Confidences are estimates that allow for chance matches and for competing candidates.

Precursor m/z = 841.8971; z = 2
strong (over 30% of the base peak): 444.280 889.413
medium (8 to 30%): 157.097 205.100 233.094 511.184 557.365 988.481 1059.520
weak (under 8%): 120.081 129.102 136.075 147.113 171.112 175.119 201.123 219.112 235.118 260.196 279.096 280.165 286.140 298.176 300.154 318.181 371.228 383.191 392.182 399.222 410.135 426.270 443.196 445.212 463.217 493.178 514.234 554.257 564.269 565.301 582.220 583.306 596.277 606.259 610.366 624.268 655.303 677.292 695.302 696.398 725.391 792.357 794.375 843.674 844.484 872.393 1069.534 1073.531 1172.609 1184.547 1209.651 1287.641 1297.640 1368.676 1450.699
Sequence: TMYDLAVPHTSYER
Confidence: 0.99
PTMs: none
Calculated monoisotopic mass: 1681.7770 Da
Mass error: +1.6 ppm
Explained intensity: 64%
Bonds covered: 10 of 13
From protein: THO complex subunit 2 (THOC2, Q8NI27)
Residues: 888-901
Fragment matches:
ion	m/z
Imm-Y	136.075
AV internal	171.112
y1	175.119
a2	205.100
b2	233.094
PH internal	235.118
YD internal	279.096
DLA internal	300.154
YDL internal	392.182
DLAV internal	399.222
MYD internal	410.135
y7++	445.212
YDLA internal	463.217
b4-H2O	493.178
b4	511.184
y4	554.257
a5	596.277
b5-H2O	606.259
b5	624.268
y5	655.303
b6-H2O	677.292
b6	695.302
y6	792.357
b7	794.375
y7-NH3	872.393
y7	889.413
y8	988.481
y9	1059.520
y10	1172.609
y11	1287.641
y12	1450.699

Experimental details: Organism of origin: Homo sapiens. Recorded for this sample: strain: K562; treatment: none (nuclear proteome); extract: nuclear extract, FASP digest; method: label-free, SAX fractionation; fraction: SAX pH 8. The experiment used HCD for fragmentation.